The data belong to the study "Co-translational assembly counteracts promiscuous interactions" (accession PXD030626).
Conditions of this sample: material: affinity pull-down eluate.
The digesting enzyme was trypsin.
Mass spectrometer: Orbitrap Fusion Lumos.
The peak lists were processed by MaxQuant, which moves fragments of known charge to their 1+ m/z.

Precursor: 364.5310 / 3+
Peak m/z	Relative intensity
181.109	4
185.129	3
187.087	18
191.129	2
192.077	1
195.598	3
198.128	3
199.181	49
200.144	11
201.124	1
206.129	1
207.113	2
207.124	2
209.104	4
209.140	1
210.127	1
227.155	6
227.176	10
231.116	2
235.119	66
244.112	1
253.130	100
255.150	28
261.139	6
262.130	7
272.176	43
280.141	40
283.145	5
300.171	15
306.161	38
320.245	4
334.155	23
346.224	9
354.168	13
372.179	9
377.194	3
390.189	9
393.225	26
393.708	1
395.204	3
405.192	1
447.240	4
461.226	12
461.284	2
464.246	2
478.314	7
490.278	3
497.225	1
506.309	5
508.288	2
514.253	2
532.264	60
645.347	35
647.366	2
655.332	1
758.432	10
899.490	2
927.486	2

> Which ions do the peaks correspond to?
y2 at 253.130, y2-H2O at 235.119, y5 at 532.264, internal LI-CO at 199.181, internal WL-CO at 272.176, internal AAH at 280.141, a2 at 306.161, y6 at 645.347, internal IAAH at 393.225, b2 at 334.155, internal WL at 300.171, y4 at 461.226, y7 at 758.432, internal LI at 227.176, y3-H2O at 372.179, y3 at 390.189, internal AH at 209.104, b3 at 447.240, internal AH-CO at 181.109, y3^2 at 195.598, internal IA at 185.129, internal AAHP at 377.194, y4^2 at 231.116

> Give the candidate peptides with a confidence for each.
FWLIAAHPH (firm)